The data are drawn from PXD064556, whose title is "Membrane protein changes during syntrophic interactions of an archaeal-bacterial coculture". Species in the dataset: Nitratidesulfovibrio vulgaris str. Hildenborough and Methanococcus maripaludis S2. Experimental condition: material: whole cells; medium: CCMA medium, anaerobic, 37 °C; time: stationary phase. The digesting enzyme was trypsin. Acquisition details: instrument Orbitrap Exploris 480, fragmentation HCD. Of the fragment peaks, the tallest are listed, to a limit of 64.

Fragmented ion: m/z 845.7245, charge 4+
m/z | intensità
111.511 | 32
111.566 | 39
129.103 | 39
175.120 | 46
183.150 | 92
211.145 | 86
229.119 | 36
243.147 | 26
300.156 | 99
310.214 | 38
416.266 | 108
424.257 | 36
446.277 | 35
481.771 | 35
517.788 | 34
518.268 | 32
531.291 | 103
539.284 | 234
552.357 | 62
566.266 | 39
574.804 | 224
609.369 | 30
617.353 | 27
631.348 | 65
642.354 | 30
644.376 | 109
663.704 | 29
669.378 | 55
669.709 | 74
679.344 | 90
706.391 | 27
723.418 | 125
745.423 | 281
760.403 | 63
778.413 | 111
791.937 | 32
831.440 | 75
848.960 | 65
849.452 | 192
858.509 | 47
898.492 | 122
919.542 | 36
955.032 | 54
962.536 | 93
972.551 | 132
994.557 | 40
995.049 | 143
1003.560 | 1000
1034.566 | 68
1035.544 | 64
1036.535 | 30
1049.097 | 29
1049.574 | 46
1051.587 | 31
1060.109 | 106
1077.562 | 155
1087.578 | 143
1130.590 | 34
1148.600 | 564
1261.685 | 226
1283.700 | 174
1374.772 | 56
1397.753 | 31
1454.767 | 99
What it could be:
1. EAVEHIVALDAILPIVNKGNPVDNLTIDQLR, 0.99
Modifications: none
Share of listed intensity explained: 90%
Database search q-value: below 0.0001
Protein: Phosphate-binding protein (pstS, Q728X5)
Protein's organism: Nitratidesulfovibrio vulgaris
Order taken from the database: E1-V3, E4-H5, P21-V22, Q29-L30
Peak identities: 1003.560 (y18^2+); 1148.600 (b11); 745.423 (y6); 539.284 (b10^2+); 1261.685 (b12); 574.804 (b11^2+); 849.452 (b8); 1283.700 (y11); 1077.562 (b10); 995.049 (y18-17^2+); 1087.578 (y9); 972.551 (y8); 898.492 (y16^2+); 778.413 (b7); 644.376 (y5); 416.266 (y3); 1060.109 (y19^2+); 531.291 (y4); 300.156 (b3); 1454.767 (y13); 962.536 (b9); 183.150 (internal-LP-28); 679.344 (b6); 211.145 (internal-LP); 831.440 (b8-18); 669.709 (y18^3+ isotope); 631.348 (b12^2+); 848.960 (y15^2+); 760.403 (b7-18); 552.357 (internal-PIVNK); 1374.772 (b13); 669.378 (y18^3+); 955.032 (y17^2+); 858.509 (y7); 175.120 (y1); 1049.574 (a10); 994.557 (y18-18^2+); 566.266 (b5); 310.214 (internal-PIV); 229.119 (internal-VE); 424.257 (internal-PIVN); 481.771 (b9^2+); 1130.590 (b11-18); 791.937 (y14^2+); 1397.753 (y12); 1051.587 (y19-17^2+); 642.354 (y11^2+); 1049.097 (b20^2+); 243.147 (internal-NK)